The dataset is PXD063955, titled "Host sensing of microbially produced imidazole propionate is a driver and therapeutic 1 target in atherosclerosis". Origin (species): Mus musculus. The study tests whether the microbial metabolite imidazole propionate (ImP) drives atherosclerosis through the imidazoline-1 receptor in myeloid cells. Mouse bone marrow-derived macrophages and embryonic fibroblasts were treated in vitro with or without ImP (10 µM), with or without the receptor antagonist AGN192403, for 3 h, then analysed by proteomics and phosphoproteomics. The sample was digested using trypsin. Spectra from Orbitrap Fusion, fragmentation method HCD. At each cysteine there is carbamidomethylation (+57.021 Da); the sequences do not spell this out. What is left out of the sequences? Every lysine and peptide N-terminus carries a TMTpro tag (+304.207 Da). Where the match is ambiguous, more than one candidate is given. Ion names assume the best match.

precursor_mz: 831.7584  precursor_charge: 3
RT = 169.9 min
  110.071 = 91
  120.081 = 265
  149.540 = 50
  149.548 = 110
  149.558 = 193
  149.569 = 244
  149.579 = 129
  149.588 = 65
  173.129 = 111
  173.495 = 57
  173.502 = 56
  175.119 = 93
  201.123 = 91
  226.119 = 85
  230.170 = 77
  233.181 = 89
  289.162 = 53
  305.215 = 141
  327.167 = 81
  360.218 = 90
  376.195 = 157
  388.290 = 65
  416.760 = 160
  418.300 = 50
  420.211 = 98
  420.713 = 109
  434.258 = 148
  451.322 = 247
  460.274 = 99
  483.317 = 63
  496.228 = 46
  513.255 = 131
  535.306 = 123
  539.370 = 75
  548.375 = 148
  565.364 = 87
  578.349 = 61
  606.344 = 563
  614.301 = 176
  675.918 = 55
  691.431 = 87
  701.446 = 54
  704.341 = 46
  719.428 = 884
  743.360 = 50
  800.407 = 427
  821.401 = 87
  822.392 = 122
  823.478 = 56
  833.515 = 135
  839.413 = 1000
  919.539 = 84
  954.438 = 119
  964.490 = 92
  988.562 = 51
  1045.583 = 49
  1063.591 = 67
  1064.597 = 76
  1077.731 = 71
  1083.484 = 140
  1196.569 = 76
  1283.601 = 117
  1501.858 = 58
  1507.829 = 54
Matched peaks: y1 +R 175.119, y2 +N 289.162, y3 +S 376.195, y4 +H 513.255, y5 +T 614.301, y7 +PQ 839.413, y7++ 420.211, y8 +D 954.438, y9 +E 1083.484, y10 +L 1196.569, y11 +S 1283.601, b1 +E 434.258, b2 +T 535.306, b3 +A 606.344, b4 +L 719.428, b6 +LS 919.539, b8 +SG 1063.591, y4-NH3 496.228, y7-H2O 821.401, y7-NH3 822.392, b7-H2O 988.562, b8-H2O 1045.583, a3 578.349, a4 691.431, int LS-CO 173.129, int LS 201.123, int PQ 226.119, int PQT 327.167, Imm-H 110.071, Imm-F 120.081, cleaved tag 305.215, b8 isotope 1064.597
Rank 1: ETALLSSGFSLEDPQTHSNR
Est. probability: 99%
Calculated mass: 2492.2468 Da
Matched intensity: 62%
Bond coverage: 16 of 19
Protein match: Heat shock protein HSP 90-beta (Hsp90ab1, P11499)
Taxon: Mus musculus
Neutral mass: 2492.253 Da